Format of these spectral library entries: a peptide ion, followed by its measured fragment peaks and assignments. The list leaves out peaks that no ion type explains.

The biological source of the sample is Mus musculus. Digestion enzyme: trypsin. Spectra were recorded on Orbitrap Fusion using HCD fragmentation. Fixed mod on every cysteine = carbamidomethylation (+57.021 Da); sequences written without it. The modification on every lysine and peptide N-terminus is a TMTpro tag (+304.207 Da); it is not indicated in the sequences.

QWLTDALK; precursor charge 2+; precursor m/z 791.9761
305.216	44	intact tag
433.275	62	b1
451.322	100	y1
564.406	22	y2
619.356	27	b2
635.444	43	y3
732.438	23	b3
750.475	15	y4
851.521	27	y5
948.514	57	b5
964.608	13	y6
1019.555	31	b6
1132.648	14	b7
1150.685	17	y7
How sure: 0.99

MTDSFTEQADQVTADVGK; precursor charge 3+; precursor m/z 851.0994
305.215	31	intact tag
436.256	25	b1
451.323	21	y1
508.343	100	y2
607.412	25	y3
652.329	31	b3
722.438	35	y4
739.364	43	b4
793.475	23	y5
886.432	71	b5
894.523	70	y6
969.469	20	b6-18
987.480	48	b6
1098.502	25	b7-18
1116.520	49	b7
1244.571	19	b8
How sure: 0.99